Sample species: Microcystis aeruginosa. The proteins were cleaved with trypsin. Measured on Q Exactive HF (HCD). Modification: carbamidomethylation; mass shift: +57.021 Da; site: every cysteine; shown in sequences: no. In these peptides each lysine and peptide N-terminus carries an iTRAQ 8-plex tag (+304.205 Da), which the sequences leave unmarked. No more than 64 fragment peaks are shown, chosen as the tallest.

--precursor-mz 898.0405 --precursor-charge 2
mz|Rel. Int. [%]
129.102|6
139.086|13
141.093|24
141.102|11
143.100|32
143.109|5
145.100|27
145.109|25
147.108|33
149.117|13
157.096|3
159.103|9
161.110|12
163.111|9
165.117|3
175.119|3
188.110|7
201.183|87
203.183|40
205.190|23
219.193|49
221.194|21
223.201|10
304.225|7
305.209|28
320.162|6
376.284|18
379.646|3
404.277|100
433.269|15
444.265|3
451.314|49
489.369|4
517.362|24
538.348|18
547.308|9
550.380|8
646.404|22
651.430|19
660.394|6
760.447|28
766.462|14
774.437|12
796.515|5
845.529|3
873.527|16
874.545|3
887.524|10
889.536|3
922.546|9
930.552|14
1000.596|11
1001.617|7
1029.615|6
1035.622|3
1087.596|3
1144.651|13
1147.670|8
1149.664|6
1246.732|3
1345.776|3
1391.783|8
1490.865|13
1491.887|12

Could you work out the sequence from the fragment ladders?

The precursor at m/z 898.0405, charge 2+, has a neutral mass of 1794.066 Da.

Take water plus a proton (19.018) as the start and read the y series from the C-terminus:
y1 451.314: +432.296 = K(+304.21)
y2 538.348: +87.034 = S
y3 651.430: +113.082 = L/I
y4 766.462: +115.032 = D
y? 922.546: +156.084 = maybe R, or G + V; order not shown
y? 1035.622: +113.076 = L/I
y? 1149.664: +114.042 = N
y? 1391.783: +242.119 = maybe E + L/I, or N + Q; order not shown
Subtracting the last y ion from MH+: 403.29 = V with the terminal +304.21

From a start of one proton (1.007), the b ions read from the N-terminal end:
b1 404.277: +403.270 = V with the terminal +304.21
b2 517.362: +113.085 = L/I
b3 646.404: +129.042 = E
b4 760.447: +114.043 = N
b5 873.527: +113.080 = L/I
b6 930.552: +57.025 = G
b7 1029.615: +99.063 = V
b8 1144.651: +115.036 = D
(MH+ - H2O) less the final b ion: 632.41 = a stretch of undetermined residues

matched_peptide = VLENLGVDLSK; calculated_mass = 1794.071 Da. Note that the steps do not separate L from I.

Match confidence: firm, 99%
Matched peaks: 451.314 is y1 | 538.348 is y2 | 651.430 is y3 | 766.462 is y4 | 433.269 is y5++ | 922.546 is y6 | 1035.622 is y7 | 1149.664 is y8 | 1391.783 is y10 | 404.277 is b1 | 517.362 is b2 | 646.404 is b3 | 760.447 is b4 | 873.527 is b5 | 930.552 is b6 | 1029.615 is b7 | 1144.651 is b8 | 376.284 is a1 | 489.369 is a2 | 845.529 is a5 | 1001.617 is a7 | 889.536 is p-NH3++ | 305.209 is cleaved tag